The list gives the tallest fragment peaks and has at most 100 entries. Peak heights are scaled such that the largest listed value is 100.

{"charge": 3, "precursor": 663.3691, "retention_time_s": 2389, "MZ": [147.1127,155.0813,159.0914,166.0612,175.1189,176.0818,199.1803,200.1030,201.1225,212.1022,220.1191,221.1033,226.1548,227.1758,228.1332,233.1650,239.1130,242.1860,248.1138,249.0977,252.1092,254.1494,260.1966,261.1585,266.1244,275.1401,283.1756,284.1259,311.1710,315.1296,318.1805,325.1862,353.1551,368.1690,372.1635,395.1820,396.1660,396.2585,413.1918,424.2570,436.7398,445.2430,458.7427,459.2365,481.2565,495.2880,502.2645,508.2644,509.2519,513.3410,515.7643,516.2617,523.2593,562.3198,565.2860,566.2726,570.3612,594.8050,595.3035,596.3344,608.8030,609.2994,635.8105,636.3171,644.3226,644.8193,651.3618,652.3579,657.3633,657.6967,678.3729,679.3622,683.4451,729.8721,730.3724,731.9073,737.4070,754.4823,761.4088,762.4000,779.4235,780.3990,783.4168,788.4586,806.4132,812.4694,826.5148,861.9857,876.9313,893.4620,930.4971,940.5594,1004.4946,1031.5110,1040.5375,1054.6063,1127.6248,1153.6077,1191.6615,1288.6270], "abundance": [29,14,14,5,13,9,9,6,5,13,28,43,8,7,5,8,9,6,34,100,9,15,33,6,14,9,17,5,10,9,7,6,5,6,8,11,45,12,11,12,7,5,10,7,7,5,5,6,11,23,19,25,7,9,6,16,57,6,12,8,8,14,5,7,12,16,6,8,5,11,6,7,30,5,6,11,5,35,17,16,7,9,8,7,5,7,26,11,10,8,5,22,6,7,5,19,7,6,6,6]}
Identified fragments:
147.1127 y1
155.0813 int GP
159.0914 imm. W
212.1022 int GPG
221.1033 int TH-H2O
233.1650 int FL-CO
239.1130 int TH
242.1860 y2-H2O
248.1138 b2-H2O
249.0977 b2-NH3
252.1092 int HN
254.1494 int PGV
260.1966 y2
261.1585 int FL
266.1244 b2
311.1710 int GPGV
318.1805 int FLG
325.1862 int IGPG
353.1551 int THN
372.1635 int NWA
395.1820 b3-H2O
396.1660 b3-NH3
413.1918 b3
458.7427 b8-H2O^2
459.2365 b8-NH3^2
508.2644 b4-H2O
509.2519 b4-NH3
513.3410 y5
515.7643 b9-H2O^2
516.2617 b9-H2O^2 13C
565.2860 b5-H2O
566.2726 b5-NH3
570.3612 y6
596.3344 y11^2
608.8030 b10-H2O^2
609.2994 b10-NH3^2
644.3226 b11-H2O^2
644.8193 b11-NH3^2
657.3633 prec-H2O^3
657.6967 prec-NH3^3
678.3729 b6-H2O
679.3622 b6-NH3
683.4451 y7
729.8721 b13-NH3^2
730.3724 b13-NH3^2 13C
731.9073 y14^2
754.4823 y8
779.4235 b7-H2O
780.3990 b7-NH3
788.4586 y15^2
806.4132 b15-H2O^2
861.9857 y16^2
940.5594 y9
1031.5110 b9-NH3
1054.6063 y10
1191.6615 y11
1288.6270 b11-NH3
Interpretation: QHFLGLTHNWAIGPGVLK [near certain, 99%]
Mods: none | Chemical formula: C94H142N26O22 | Error: +3.2 ppm | Cleavages seen: 12 of 17 | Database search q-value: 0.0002 | Measured neutral mass: 1987.085 Da | Order taken from the database: Q1-H2, G5-T7, P14-V16

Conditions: The digest was prepared with trypsin. Note that the instrument was Q Exactive.